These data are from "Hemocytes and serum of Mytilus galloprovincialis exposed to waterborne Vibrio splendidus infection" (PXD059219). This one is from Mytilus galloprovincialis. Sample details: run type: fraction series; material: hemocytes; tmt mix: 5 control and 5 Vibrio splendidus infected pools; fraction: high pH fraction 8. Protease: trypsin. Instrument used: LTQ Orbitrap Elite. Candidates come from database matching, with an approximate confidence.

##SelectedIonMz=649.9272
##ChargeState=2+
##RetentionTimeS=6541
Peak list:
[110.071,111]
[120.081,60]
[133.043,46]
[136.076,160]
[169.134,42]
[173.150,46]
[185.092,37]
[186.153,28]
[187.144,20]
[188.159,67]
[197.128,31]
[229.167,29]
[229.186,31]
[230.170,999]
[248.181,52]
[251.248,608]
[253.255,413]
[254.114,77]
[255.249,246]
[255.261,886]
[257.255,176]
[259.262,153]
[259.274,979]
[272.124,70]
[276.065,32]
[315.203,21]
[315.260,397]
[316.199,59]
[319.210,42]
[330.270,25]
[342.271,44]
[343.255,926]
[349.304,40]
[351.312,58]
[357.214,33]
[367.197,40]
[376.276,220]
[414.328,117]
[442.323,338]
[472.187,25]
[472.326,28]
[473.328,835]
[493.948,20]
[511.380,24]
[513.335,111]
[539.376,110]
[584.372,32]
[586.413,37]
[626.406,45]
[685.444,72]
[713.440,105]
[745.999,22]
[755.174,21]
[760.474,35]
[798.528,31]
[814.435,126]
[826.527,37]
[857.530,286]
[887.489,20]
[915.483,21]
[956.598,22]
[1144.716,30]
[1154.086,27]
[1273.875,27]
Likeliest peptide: [TMT6plex]-LVPSSIPK[TMT6plex]
Estimated probability: 0.99
Modifications: a TMT 6/10/11-plex tag on the N-terminus and a TMT 6/10/11-plex tag on K8; Error: +1.8 ppm; Intensity explained: 48%; Backbone bonds with an ion: 7 of 7; Protein match: Uncharacterized protein (MGAL_10B034220, A0A8B6EM69); Location: 218-225; Protein's organism: Mytilus galloprovincialis; Observed mass: 1297.840 Da
Peak labels: 230.170 [whole tag]; 254.114 [int PSS-H2O]; 272.124 [int PSS]; 315.260 [a1]; 343.255 [b1]; 376.276 [y1]; 414.328 [a2]; 442.323 [b2]; 473.328 [y2]; 511.380 [a3]; 539.376 [b3]; 586.413 [y3]; 626.406 [b4]; 685.444 [a5]; 713.440 [b5]; 760.474 [y5]; 798.528 [a6]; 826.527 [b6]; 857.530 [y6]; 956.598 [y7]